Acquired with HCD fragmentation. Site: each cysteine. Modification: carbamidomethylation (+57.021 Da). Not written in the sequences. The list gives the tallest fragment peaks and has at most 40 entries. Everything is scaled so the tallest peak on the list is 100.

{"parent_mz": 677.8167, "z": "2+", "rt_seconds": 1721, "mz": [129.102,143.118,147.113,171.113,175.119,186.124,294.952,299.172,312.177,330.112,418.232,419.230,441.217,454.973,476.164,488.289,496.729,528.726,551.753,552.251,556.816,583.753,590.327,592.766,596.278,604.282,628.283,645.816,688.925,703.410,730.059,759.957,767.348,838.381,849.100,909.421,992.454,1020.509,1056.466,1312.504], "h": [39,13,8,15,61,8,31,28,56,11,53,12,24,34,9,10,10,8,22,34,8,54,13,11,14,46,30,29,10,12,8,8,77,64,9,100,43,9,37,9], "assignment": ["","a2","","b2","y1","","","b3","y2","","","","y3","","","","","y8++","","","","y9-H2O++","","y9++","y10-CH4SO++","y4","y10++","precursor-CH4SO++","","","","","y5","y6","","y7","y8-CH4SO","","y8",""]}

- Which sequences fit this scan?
  VAQM[Oxidation]AAYYEHR
P(correct): 0.99
Other candidates: none

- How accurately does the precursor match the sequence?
  By calculation the m/z is 677.8141, which means an error of +3.9 ppm.

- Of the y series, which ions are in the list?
  y1, y2, y3, y4, y5, y6, y7, y8, y9 and y10.

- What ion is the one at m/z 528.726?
  Peak m/z 528.726 -> y8++: the last 8 residues (MAAYYEHR), charge 2+.

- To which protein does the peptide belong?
  Replication factor C subunit 3 (RFC3, P40938), residues 311 to 321.